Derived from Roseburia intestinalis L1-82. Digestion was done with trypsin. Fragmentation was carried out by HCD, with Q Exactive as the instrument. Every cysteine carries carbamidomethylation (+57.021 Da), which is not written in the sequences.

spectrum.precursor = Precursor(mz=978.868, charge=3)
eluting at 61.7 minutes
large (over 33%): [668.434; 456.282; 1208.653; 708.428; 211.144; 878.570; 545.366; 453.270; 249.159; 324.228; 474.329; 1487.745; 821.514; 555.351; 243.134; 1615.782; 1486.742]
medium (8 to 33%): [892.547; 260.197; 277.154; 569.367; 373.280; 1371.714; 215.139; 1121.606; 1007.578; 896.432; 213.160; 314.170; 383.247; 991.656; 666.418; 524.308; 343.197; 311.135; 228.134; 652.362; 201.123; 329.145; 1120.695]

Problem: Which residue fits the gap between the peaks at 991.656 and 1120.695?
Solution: A residue mass of 129.043, that of glutamate (E), matches the observed gap of 129.039.

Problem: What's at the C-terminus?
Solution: K, lysine.

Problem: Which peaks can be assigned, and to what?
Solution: 260.197 = y2, 373.280 = y3, 474.329 = y4, 545.366 = y5, 708.428 = y6, 821.514 = y7, 892.547 = y8, 1007.578 = y9, 1208.653 = y11, 1371.714 = y12, 1486.742 = y13, 1615.782 = y14, 213.160 = b2, 456.282 = b4, 555.351 = b5, 668.434 = b6, 383.247 = b7(2+), 878.570 = b8, 991.656 = b9, 1120.695 = b10, 324.228 = b3-NH3, 211.144 = int LP, 215.139 = int TL, 243.134 = int LE, 249.159 = int LY-CO, 277.154 = int LY, 311.135 = int EAQ-H2O, 314.170 = int LEA, 329.145 = int EAQ, 343.197 = int KDV, 453.270 = int PLLE, 524.308 = int PLLEA, 652.362 = int PLLEAQ, 1487.745 = y13 13C

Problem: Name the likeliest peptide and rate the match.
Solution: VLKDVLPLLEAQEDYSNDALYATLLK (high, 99%)

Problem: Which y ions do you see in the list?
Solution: y2, y3, y4, y5, y6, y7, y8, y9, y11, y12, y13 and y14.